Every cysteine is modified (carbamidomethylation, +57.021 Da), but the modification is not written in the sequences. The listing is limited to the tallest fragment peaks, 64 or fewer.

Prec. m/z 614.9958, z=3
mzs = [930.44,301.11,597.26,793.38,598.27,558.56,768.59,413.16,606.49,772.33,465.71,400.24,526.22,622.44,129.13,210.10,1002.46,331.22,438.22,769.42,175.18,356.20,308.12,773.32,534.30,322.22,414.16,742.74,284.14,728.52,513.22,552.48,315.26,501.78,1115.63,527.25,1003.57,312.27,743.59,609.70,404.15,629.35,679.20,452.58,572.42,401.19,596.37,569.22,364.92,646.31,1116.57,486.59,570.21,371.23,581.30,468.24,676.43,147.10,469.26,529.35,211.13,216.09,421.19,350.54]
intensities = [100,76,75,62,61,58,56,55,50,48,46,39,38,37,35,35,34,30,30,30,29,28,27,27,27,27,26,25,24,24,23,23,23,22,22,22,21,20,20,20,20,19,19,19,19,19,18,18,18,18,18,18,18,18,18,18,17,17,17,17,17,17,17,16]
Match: VAHPSHVLSSQQFLHR
Assignment confidence: secure, 99%
PTMs: none
Calculated mass: 1841.9649 Da
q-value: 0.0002
Organism: Homo sapiens
Annotation: 558.56 y9^2+ or y14^3+, 768.59 y13^2+, 1002.46 y8, 175.18 y1, 308.12 b3, 728.52 b7, 315.26 b6^2+, 501.78 y8^2+, 1115.63 y9, 1003.57 y8 13C, 312.27 y2, 629.35 b6, 572.42 y4 or b11^2+, 364.92 b7^2+, 1116.57 y9 13C, 676.43 y11^2+, 421.19 b8^2+

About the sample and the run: Taxon: Homo sapiens. The sample: material: cerebrospinal fluid; clinical group: preeclampsia. Proteins were digested with trypsin. Spectra from Orbitrap Fusion Lumos. Fragment tolerance: 0.5 m/z.